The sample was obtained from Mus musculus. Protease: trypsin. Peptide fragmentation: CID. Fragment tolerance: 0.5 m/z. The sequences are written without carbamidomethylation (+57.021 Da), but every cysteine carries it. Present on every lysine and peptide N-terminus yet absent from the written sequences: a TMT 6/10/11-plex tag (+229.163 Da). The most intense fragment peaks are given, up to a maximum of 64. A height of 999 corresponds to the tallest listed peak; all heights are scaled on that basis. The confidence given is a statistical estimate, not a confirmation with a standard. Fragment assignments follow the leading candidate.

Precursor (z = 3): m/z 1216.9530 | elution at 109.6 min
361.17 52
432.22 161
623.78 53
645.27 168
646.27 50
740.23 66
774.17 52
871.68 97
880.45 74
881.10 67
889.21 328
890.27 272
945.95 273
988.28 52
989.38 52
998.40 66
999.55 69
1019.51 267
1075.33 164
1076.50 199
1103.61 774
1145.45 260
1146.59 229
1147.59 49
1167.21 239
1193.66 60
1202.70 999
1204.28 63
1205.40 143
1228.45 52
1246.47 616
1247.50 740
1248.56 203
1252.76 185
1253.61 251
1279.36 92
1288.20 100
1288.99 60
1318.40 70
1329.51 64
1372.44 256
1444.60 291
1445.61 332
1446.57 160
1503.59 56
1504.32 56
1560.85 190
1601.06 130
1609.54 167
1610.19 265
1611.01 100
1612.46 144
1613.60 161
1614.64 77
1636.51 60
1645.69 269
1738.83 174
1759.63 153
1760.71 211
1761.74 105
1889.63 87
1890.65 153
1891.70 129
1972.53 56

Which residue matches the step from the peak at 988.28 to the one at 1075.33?
Gap 87.05: serine (S), residue mass 87.03.

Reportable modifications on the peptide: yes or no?
The answer is no.

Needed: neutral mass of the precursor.
First m/z − 1.00728, then × 3: 3647.837 Da.

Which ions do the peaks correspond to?
361.17: y2+; 432.22: y3+; 623.78: b9++; 645.27: y6+; 646.27: y6+ isotope; 740.23: b5+; 774.17: y7+; 880.45: b14++; 889.21: y8+; 945.95: y17++; 988.28: y9+; 998.40: b7+; 1075.33: y10+; 1145.45: b8+; 1146.59: b8+ isotope; 1204.28: y11+; 1228.45: b9-H2O+; 1246.47: b9+; 1252.76: y23++; 1444.60: b11+; 1609.54: b28++; 1759.63: b14+; 1889.63: y17+

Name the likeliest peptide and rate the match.
AQTPIEEFTPTPAFPALQYLESVDEGGVAWR
Certainty: 0.99
Other possibilities: none in contention